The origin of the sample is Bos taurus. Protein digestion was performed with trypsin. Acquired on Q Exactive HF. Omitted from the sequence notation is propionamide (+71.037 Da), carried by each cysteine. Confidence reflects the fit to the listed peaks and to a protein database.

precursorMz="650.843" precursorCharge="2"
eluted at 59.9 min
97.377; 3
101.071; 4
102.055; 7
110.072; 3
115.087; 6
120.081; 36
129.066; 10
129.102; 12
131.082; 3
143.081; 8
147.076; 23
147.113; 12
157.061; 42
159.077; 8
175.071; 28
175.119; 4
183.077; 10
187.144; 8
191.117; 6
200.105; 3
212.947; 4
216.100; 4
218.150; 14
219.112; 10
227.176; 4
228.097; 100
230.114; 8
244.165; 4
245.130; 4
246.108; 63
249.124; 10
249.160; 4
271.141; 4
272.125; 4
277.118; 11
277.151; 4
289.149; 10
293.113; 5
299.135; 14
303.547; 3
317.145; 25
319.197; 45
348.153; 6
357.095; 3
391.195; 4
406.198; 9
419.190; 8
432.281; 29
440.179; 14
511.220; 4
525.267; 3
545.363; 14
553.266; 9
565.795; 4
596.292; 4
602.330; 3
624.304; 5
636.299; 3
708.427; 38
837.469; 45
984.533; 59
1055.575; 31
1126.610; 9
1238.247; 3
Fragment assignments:
m/z 102.055: Imm-E
m/z 115.087: int AA-CO
m/z 120.081: Imm-F
m/z 129.102: y1-H2O
m/z 131.082: int SA-CO
m/z 143.081: int AA
m/z 147.076: a2
m/z 147.113: y1
m/z 157.061: b2-H2O
m/z 159.077: int SA
m/z 175.071: b2
m/z 191.117: int AF-CO
m/z 218.150: y2
m/z 219.112: int AF
m/z 227.176: int II
m/z 228.097: b3-H2O
m/z 230.114: int SAA
m/z 246.108: b3
m/z 249.124: int FE-CO
m/z 277.118: int FE
m/z 289.149: a4
m/z 293.113: int EY
m/z 299.135: b4-H2O
m/z 317.145: b4
m/z 319.197: y3
m/z 348.153: int AFE
m/z 406.198: int EYI
m/z 419.190: int AAFE
m/z 432.281: y4
m/z 440.179: int FEY
m/z 511.220: int AFEY
m/z 545.363: y5
m/z 553.266: int FEYI
m/z 708.427: y6
m/z 837.469: y7
m/z 984.533: y8
m/z 1055.575: y9
m/z 1126.610: y10
What it could be:
* SSAAFEYIITAK [99%]
PTMs: none
Elemental formula: C60H93N13O19
Intensity explained: 87%
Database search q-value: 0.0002
Measured neutral mass: 1299.671 Da
Termini: one end was not made by the enzyme